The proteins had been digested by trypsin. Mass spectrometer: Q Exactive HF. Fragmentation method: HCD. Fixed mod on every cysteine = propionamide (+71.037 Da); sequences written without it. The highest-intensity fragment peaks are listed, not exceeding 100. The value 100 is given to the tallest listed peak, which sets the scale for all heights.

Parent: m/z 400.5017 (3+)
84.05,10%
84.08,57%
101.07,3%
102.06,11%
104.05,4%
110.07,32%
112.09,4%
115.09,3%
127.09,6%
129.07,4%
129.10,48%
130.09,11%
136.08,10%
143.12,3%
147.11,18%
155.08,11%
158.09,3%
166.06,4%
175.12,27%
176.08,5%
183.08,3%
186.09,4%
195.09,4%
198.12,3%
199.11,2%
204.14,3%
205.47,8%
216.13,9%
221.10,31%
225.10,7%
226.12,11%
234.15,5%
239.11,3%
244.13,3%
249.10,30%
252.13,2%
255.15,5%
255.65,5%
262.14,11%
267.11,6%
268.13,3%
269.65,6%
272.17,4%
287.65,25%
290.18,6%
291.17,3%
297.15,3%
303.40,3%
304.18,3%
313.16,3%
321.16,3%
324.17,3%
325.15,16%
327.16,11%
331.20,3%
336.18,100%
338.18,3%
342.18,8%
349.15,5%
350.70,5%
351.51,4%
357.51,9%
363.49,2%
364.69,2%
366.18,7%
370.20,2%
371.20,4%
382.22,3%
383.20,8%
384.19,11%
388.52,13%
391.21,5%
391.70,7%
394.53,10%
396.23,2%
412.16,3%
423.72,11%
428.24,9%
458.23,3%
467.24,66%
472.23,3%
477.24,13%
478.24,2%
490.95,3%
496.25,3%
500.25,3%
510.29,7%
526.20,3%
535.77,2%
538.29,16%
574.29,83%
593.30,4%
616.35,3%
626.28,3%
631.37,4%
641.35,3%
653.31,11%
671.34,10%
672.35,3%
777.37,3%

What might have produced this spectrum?
- [Gln->pyro-Glu]-QHYNCEHSK, almost certain, 99%

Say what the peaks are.
ion	m/z
a1	84.05
imm K-NH3	84.08
imm Q	101.07
imm E	102.06
imm H	110.07
y1-H2O	129.10
y1-NH3	130.09
imm Y	136.08
y1	147.11
y2-H2O	216.13
a2	221.10
y2	234.15
b2	249.10
y3	371.20
b3	412.16
y4	500.25
b4	526.20

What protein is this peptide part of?
Serpin H1 (SERPINH1, P50454), residues 152 to 160.